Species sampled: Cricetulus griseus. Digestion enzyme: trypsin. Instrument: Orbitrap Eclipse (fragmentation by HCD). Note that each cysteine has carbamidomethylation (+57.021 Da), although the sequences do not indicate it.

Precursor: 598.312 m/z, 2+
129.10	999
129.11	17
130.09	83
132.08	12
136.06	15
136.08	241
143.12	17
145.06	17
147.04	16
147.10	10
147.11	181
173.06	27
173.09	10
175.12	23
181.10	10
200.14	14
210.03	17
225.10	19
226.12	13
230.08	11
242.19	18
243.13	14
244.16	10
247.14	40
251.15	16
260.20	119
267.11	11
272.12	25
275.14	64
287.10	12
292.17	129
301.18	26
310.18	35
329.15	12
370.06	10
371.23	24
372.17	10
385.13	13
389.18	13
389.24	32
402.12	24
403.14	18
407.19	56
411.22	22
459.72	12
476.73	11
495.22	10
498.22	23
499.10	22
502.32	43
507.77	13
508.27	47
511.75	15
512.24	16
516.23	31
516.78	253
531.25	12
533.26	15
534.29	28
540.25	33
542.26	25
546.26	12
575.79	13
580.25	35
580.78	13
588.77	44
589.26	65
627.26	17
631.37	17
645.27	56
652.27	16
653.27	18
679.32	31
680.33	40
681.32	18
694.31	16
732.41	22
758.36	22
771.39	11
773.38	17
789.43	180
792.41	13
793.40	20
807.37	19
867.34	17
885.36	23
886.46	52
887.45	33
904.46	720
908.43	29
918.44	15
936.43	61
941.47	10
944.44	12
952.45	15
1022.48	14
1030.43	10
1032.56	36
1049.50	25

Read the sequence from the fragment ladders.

The precursor's neutral mass is 1194.609 Da, given m/z 598.312 and charge 2+.

Here is the y series, read from the C-terminus and starting from water plus a proton (19.018):
y1 147.11: +128.09 = K
y2 260.20: +113.09 = L/I
y3 389.24: +129.04 = E
y4 502.32: +113.08 = L/I
y5 631.37: +129.05 = E
y6 732.41: +101.04 = T
y7 789.43: +57.02 = G
y8 904.46: +115.03 = D
y9 1032.56: +128.10 = K
Gap between the last y ion and the whole peptide (MH+): 163.06 = Y

b series, read from the N-terminus, starting from a proton (1.007):
b2 292.17: +291.16 = a mass that would fit K + Y
b3 407.19: +115.02 = D
b? 694.31: +287.12 = a mass that would fit T + W
b? 936.43: +242.12 = a mass that would fit E + L/I, or K + N, or N + Q
b? 1049.50: +113.07 = L/I
Going from the last b ion to the whole peptide (MH+ minus water): 128.11 = K

The matching sequence is YKDGTELELK, which has a calculated mass of 1194.613 Da. The ladders do not distinguish L from I.

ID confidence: 0.99
Labelled peaks: 129.10 (y1-H2O), 130.09 (y1-NH3), 136.08 (imm Y), 147.11 (y1), 242.19 (y2-H2O), 243.13 (internal EL), 260.20 (y2), 275.14 (b2-NH3), 292.17 (b2), 371.23 (y3-H2O), 389.18 (b3-H2O), 389.24 (y3), 407.19 (b3), 502.32 (y4), 507.77 (y9-H2O++), 508.27 (y9-NH3++), 516.78 (y9++), 631.37 (y5), 694.31 (b6), 732.41 (y6), 789.43 (y7), 886.46 (y8-H2O), 887.45 (y8-NH3), 904.46 (y8), 908.43 (a8), 936.43 (b8), 1032.56 (y9), 1049.50 (b9)
Looks chimeric with: DGNDLHMTYK (2+), giving 173.06 (b2), 287.10 (b3), 310.18 (y2), 402.12 (b4), 542.26 (y4), 652.27 (b6), 679.32 (y5), 792.41 (y6)